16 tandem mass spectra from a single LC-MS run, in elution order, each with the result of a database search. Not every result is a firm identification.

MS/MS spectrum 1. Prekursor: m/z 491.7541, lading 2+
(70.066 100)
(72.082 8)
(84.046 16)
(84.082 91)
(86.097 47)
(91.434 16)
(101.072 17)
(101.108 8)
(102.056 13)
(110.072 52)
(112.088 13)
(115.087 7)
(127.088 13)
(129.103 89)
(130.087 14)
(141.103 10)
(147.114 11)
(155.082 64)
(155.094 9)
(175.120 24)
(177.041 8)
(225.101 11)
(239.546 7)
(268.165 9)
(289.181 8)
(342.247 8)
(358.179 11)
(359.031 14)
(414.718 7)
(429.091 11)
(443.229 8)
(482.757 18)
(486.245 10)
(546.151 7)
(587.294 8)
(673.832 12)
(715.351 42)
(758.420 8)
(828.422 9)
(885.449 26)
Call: no reliable match

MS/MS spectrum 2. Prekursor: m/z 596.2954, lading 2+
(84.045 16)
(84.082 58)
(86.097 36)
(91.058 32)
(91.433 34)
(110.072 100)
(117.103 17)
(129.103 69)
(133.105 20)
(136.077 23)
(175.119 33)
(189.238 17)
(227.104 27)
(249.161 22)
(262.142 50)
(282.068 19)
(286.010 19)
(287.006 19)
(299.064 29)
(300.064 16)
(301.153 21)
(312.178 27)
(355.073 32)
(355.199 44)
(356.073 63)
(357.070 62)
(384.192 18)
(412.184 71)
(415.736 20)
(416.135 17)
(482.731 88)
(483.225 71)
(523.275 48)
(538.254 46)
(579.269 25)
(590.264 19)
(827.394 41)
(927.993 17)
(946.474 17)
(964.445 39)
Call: unassigned

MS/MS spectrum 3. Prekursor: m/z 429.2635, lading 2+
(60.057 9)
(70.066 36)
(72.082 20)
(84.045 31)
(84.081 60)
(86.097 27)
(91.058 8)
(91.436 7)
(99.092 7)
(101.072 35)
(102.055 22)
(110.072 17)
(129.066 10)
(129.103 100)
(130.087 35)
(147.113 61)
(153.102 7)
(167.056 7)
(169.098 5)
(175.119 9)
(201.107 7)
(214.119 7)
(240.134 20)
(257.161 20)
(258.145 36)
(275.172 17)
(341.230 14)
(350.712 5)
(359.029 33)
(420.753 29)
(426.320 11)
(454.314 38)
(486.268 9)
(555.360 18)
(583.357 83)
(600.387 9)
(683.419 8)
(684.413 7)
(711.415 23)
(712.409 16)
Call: RALLEQK
Probability: 0.70
Next best: none found
Assigned peaks: immonium E-H2O (84.045); immonium K-NH3 (84.081); immonium L/I (86.097); immonium Q (101.072); immonium E (102.055); y1-H2O (129.103); y1-NH3 (130.087); y1 (147.113); y2-H2O (257.161); y2-NH3 (258.145); y2 (275.172); b3 (341.230); precursor-NH3²⁺ (420.753); a4 (426.320); b4 (454.314); a5 (555.360); b5 (583.357); a6 (683.419); b6 (711.415)

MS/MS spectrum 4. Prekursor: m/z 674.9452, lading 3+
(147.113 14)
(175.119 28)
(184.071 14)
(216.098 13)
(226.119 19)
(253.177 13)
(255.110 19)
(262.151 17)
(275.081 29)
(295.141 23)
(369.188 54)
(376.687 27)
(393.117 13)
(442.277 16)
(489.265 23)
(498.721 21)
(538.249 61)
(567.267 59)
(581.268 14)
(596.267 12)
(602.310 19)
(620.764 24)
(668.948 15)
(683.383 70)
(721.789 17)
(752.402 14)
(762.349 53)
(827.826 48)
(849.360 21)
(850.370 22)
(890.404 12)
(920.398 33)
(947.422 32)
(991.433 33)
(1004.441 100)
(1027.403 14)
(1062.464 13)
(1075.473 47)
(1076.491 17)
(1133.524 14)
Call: RPDPDSDEDEDYERER
Probability: 0.90
Next best: none found
Precursor error: -3.0 ppm | Bond coverage: 6 of 15 | Organism: Mus musculus
Assigned peaks: y1 (175.119); b3 (369.188); y5²⁺ (376.687); y7²⁺ (498.721); b5 (581.268); y9²⁺ (620.764); precursor-H2O³⁺ (668.948); y11²⁺ (721.789); y13²⁺ (827.826); y6-NH3 (850.370); b9 (1027.403)

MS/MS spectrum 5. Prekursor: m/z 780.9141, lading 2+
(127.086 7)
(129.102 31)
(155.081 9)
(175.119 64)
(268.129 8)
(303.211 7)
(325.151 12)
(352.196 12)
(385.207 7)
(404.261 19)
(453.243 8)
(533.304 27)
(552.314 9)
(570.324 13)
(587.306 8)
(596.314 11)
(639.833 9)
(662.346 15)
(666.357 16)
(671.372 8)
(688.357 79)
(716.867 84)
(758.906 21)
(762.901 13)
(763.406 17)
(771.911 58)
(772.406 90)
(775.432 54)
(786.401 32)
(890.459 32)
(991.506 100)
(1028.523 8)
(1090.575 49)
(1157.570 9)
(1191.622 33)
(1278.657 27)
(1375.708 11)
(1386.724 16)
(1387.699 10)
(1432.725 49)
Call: KGPSTVTDLEETKR
Probability: 0.99
Next best: none found
Precursor error: -1.2 ppm | Bond coverage: 13 of 13 | Organism: Mus musculus
Assigned peaks: internal-GP-CO (127.086); internal-GP (155.081); y1 (175.119); y2 (303.211); b4-H2O (352.196); internal-PSTV (385.207); y3 (404.261); b5-H2O (453.243); y4 (533.304); b6-H2O (552.314); b6 (570.324); y10-H2O²⁺ (587.306); y10²⁺ (596.314); y11²⁺ (639.833); y5 (662.346); b7 (671.372); y12²⁺ (688.357); y13²⁺ (716.867); precursor-H2O²⁺ (771.911); precursor-NH3²⁺ (772.406); y6 (775.432); b8 (786.401); y7 (890.459); y8 (991.506); b10 (1028.523); y9 (1090.575); b11 (1157.570); y10 (1191.622); y11 (1278.657); y12 (1375.708); y13 (1432.725)

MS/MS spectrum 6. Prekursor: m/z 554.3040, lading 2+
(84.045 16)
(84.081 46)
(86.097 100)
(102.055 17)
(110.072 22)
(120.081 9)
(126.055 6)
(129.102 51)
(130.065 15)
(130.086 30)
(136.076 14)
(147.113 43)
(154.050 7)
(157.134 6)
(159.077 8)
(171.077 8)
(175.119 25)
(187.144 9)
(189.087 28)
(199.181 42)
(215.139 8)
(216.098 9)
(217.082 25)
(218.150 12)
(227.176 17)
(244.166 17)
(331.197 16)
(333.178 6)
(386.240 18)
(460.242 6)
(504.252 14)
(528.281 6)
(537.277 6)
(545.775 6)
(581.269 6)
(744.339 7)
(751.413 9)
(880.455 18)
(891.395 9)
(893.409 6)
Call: no confident match

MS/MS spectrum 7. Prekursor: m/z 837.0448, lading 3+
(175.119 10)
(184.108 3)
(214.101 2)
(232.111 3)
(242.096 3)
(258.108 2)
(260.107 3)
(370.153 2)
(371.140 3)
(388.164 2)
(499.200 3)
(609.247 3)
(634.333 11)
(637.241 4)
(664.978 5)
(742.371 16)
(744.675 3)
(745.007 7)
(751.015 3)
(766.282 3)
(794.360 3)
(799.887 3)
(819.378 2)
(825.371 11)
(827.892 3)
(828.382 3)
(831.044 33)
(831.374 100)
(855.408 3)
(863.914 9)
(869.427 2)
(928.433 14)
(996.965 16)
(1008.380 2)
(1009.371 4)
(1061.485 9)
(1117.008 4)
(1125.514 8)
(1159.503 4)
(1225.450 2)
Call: QMQEHEQDSELREQMSGYKR
Probability: 0.99
Next best: none found
Precursor error: +0.2 ppm | Bond coverage: 11 of 19 | Organism: Mus musculus
Assigned peaks: y1 (175.119); a2 (232.111); b2-H2O (242.096); internal-QE (258.108); b2 (260.107); b3-H2O (370.153); b3-NH3 (371.140); b3 (388.164); b4-H2O (499.200); y10²⁺ (634.333); b5-NH3 (637.241); y12²⁺ (742.371); b6-NH3 (766.282); y19³⁺ (794.360); y13²⁺ (799.887); precursor-H2O³⁺ (831.044); precursor-NH3³⁺ (831.374); y14-NH3²⁺ (855.408); y14²⁺ (863.914); y7 (869.427); y15²⁺ (928.433); y16²⁺ (996.965); b8-H2O (1008.380); b8-NH3 (1009.371); y17²⁺ (1061.485); y18-NH3²⁺ (1117.008); y18²⁺ (1125.514); b19-NH3²⁺ (1159.503); b10-NH3 (1225.450)

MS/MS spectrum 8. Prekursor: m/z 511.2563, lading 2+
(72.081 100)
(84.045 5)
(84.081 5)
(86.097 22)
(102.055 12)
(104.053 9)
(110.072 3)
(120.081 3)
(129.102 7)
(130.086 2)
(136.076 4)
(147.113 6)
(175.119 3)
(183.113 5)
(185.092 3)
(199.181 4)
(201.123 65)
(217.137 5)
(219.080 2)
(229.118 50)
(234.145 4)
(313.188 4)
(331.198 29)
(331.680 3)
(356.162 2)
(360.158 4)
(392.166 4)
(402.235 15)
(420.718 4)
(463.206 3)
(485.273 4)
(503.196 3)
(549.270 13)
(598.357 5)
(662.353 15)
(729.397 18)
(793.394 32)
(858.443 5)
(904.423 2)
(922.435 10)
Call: VEMLM(+15.99)APSK
Probability: 0.99
Next best: none found
Precursor error: -0.3 ppm | Bond coverage: 8 of 8 | Organism: Mus musculus
Assigned peaks: immonium V (72.081); immonium E-H2O (84.045); immonium K-NH3 (84.081); immonium L/I (86.097); immonium E (102.055); immonium M (104.053); y1-H2O (129.102); y1-NH3 (130.086); y1 (147.113); internal-PS (185.092); a2 (201.123); internal-M(+15.99)A (219.080); b2 (229.118); y2 (234.145); y3-H2O (313.188); y3 (331.198); y6²⁺ (331.680); b3 (360.158); internal-MLM(+15.99) (392.166); y4 (402.235); internal-MLM(+15.99)A (463.206); y5-CH4SO (485.273); y5 (549.270); y6-CH4SO (598.357); y6 (662.353); y7-CH4SO (729.397); y7 (793.394); y8-CH4SO (858.443); y8-H2O (904.423); y8 (922.435)

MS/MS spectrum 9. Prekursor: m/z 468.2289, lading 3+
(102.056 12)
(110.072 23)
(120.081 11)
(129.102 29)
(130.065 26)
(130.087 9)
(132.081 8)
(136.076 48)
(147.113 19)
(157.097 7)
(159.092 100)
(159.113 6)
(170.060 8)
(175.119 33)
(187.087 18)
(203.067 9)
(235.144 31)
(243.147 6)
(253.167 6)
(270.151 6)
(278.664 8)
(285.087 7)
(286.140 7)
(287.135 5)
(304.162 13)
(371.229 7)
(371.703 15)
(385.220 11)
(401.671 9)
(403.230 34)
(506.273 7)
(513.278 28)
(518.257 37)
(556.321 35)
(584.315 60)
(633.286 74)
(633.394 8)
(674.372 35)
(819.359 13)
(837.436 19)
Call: IRDQAWDDVER
Probability: 0.99
Next best: none found
Precursor error: +0.8 ppm | Bond coverage: 8 of 10 | Organism: Mus musculus
Assigned peaks: immonium E (102.056); immonium W (159.092); y1 (175.119); b2-NH3 (253.167); y2-NH3 (287.135); y2 (304.162); b3 (385.220); y6-NH3²⁺ (401.671); y3 (403.230); b4 (513.278); y4 (518.257); a5 (556.321); b5 (584.315); y5 (633.286); y6 (819.359)

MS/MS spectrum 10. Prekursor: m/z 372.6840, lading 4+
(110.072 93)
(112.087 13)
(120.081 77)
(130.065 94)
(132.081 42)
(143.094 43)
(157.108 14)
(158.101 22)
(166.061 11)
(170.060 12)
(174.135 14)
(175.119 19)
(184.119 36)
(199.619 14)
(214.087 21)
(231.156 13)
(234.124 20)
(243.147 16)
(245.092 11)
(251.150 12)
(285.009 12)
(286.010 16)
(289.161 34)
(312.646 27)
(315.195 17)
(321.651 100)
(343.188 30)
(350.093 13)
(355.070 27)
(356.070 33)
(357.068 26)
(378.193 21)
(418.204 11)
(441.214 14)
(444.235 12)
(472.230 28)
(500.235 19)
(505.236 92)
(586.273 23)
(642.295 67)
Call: RWENFIHSENR
Probability: 0.99
Next best: none found
Precursor error: +0.2 ppm | Bond coverage: 9 of 10
Assigned peaks: immonium H (110.072); immonium R-NH3 (112.087); immonium F (120.081); y1-H2O (157.108); y1 (175.119); internal-IH (251.150); y2 (289.161); y5-H2O²⁺ (312.646); a2 (315.195); y5²⁺ (321.651); b2 (343.188); y6²⁺ (378.193); y3 (418.204); a3 (444.235); b3 (472.230); y8-NH3²⁺ (500.235); y4 (505.236); b4 (586.273); y5 (642.295)

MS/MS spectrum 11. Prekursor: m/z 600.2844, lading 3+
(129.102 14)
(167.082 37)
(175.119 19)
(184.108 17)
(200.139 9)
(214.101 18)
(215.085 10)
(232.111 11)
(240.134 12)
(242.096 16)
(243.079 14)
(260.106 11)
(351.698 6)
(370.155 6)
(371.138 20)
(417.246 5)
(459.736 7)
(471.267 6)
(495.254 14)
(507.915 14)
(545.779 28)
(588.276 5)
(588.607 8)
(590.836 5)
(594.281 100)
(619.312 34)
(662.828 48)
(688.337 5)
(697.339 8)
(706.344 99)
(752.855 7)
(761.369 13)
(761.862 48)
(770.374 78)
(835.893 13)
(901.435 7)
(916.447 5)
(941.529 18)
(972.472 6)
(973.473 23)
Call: QMQSSFTASERELER
Probability: 0.99
Next best: none found
Precursor error: -0.1 ppm | Bond coverage: 11 of 14 | Organism: Mus musculus
Assigned peaks: y1 (175.119); a2 (232.111); b2-H2O (242.096); b2-NH3 (243.079); b2 (260.106); y5²⁺ (351.698); b3-H2O (370.155); b3-NH3 (371.138); y3 (417.246); y7²⁺ (459.736); y8²⁺ (495.254); y9²⁺ (545.779); precursor-H2O³⁺ (594.281); y10²⁺ (619.312); y11²⁺ (662.828); y12-H2O²⁺ (697.339); y12²⁺ (706.344); y13-H2O²⁺ (761.369); y13-NH3²⁺ (761.862); y13²⁺ (770.374); y14²⁺ (835.893); y7-NH3 (901.435); y8-NH3 (972.472)

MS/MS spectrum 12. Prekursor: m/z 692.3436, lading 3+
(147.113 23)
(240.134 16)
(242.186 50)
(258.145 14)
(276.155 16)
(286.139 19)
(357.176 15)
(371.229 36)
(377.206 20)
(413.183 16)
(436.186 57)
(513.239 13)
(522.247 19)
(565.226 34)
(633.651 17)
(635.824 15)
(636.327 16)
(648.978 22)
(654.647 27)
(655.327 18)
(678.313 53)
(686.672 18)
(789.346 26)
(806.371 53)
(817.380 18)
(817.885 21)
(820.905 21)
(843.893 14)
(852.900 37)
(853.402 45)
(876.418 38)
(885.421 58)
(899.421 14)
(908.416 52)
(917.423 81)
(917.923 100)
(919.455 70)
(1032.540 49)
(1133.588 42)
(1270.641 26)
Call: LKEASEM(+15.99)HTLLQLEC(+57.02)EK
Probability: 0.99
Next best: none found
Precursor error: +0.7 ppm | Bond coverage: 14 of 16
Assigned peaks: y1 (147.113); b2 (242.186); y2-H2O (258.145); y2 (276.155); b3 (371.229); y3 (436.186); b9-H2O²⁺ (513.239); b9²⁺ (522.247); y4 (565.226); y10²⁺ (635.824); y10²⁺ isotope (636.327); y16³⁺ (654.647); y5 (678.313); precursor-NH3³⁺ (686.672); y6-NH3 (789.346); y6 (806.371); y13²⁺ (817.380); y13²⁺ isotope (817.885); y14-CH4SO²⁺ (820.905); y14-H2O²⁺ (843.893); y14²⁺ (852.900); y14²⁺ isotope (853.402); y15-CH4SO²⁺ (885.421); y15-H2O²⁺ (908.416); y15²⁺ (917.423); y15²⁺ isotope (917.923); y7 (919.455); y8 (1032.540); y9 (1133.588); y10 (1270.641)

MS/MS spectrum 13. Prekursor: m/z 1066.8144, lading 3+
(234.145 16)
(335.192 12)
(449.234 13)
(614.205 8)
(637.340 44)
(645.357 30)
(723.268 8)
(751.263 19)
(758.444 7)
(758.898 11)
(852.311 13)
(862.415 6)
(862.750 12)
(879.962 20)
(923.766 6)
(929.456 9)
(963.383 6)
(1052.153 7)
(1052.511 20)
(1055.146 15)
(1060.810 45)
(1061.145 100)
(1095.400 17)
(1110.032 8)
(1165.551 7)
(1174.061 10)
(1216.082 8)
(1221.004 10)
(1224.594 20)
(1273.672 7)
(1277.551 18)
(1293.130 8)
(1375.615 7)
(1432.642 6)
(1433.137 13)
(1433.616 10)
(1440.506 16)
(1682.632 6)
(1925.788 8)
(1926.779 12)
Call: (-17.03)-QGEDNSHTQDTEDLEKDTREELPVNTSK
Probability: 0.90
Next best: none found
Precursor error: -0.6 ppm | Bond coverage: 13 of 27 | Organism: Mus musculus
Assigned peaks: y2 (234.145); y3 (335.192); y4 (449.234); b6 (614.205); y11²⁺ (637.340); y6 (645.357); a7 (723.268); b7 (751.263); y7 (758.444); y13²⁺ (758.898); b8 (852.311); y15²⁺ (879.962); b17²⁺ (963.383); y18²⁺ (1052.511); precursor-H2O³⁺ (1060.810); precursor-NH3³⁺ (1061.145); b10 (1095.400); y19²⁺ (1110.032); y20-NH3²⁺ (1165.551); y20²⁺ (1174.061); y21-NH3²⁺ (1216.082); b21²⁺ (1221.004); y21²⁺ (1224.594); y11 (1273.672); b22²⁺ (1277.551); y22²⁺ (1293.130); b24²⁺ (1375.615); b25²⁺ (1432.642); b25²⁺ isotope (1433.137); b13 (1440.506); b15 (1682.632); b17 (1925.788); b17 isotope (1926.779)

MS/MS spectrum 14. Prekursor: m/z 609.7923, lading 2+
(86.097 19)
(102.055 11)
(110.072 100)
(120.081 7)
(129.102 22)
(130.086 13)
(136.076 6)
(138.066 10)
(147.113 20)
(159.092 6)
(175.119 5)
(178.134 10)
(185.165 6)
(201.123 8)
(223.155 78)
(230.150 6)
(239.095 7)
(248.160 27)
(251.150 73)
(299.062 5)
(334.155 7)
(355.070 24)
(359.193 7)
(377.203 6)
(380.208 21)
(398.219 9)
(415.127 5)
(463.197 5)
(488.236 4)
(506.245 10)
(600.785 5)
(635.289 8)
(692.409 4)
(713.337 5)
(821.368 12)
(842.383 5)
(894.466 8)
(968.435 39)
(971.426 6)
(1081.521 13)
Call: HLFWEEETK
Probability: 0.99
Next best: none found
Precursor error: -1.3 ppm | Bond coverage: 8 of 8 | Organism: Mus musculus
Assigned peaks: immonium L/I (86.097); immonium E (102.055); immonium H (110.072); immonium F (120.081); y1-H2O (129.102); y1-NH3 (130.086); y1 (147.113); immonium W (159.092); a2 (223.155); y2-H2O (230.150); y2 (248.160); b2 (251.150); internal-FW (334.155); y3-H2O (359.193); y3 (377.203); b3-H2O (380.208); b3 (398.219); internal-FWE (463.197); y4-H2O (488.236); y4 (506.245); precursor-H2O²⁺ (600.785); y5 (635.289); b5 (713.337); y6 (821.368); b6 (842.383); y7 (968.435); b7 (971.426); y8 (1081.521)

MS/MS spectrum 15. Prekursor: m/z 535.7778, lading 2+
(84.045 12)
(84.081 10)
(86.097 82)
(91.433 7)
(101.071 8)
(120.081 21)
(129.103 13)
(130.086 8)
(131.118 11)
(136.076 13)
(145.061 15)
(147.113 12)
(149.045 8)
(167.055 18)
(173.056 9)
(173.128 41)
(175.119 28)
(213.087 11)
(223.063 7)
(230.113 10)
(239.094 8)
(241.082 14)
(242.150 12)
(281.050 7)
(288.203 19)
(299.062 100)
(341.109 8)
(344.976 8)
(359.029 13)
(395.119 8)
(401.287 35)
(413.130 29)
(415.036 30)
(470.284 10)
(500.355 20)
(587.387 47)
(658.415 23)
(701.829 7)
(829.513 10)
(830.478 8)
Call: unidentified

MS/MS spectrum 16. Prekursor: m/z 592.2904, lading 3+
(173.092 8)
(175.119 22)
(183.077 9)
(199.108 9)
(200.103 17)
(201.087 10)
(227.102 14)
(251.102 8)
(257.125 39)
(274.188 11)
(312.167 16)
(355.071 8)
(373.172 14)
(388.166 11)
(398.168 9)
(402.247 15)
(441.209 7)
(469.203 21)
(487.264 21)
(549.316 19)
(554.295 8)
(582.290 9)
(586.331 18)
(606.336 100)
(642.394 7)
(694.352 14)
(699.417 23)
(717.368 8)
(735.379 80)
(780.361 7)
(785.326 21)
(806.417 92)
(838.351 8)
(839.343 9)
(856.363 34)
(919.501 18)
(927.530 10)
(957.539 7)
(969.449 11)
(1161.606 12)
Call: AQGMPEGGGALAEGFQVR
Probability: 0.99
Next best: none found
Precursor error: +1.4 ppm | Bond coverage: 13 of 17 | Organism: Mus musculus
Assigned peaks: internal-AE-CO (173.092); y1 (175.119); b2-NH3 (183.077); internal-PE-CO (199.108); b2 (200.103); internal-AE (201.087); internal-PE (227.102); b3 (257.125); y2 (274.188); b4 (388.166); internal-PEGGG (398.168); y3 (402.247); internal-PEGGGA (469.203); y9-NH3²⁺ (487.264); y4 (549.316); y5 (606.336); y14²⁺ (694.352); y6-H2O (717.368); y6 (735.379); b9 (785.326); y7 (806.417); b10-H2O (838.351); b10-NH3 (839.343); b10 (856.363); y8 (919.501); b11 (969.449); y12 (1161.606)

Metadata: Sample species: Mus musculus. Streptavidin bead pull-down of biotinylated proteins from TurboID-MFN2 expressing cells; LC-MS/MS on Q Exactive. Recorded for this sample: strain: B16F10; material: cells; genotype: stable expression of TurboID-MFN2; extract: streptavidin pull-down of biotinylated proteins. The digesting enzyme was trypsin. Acquired on Q Exactive with HCD.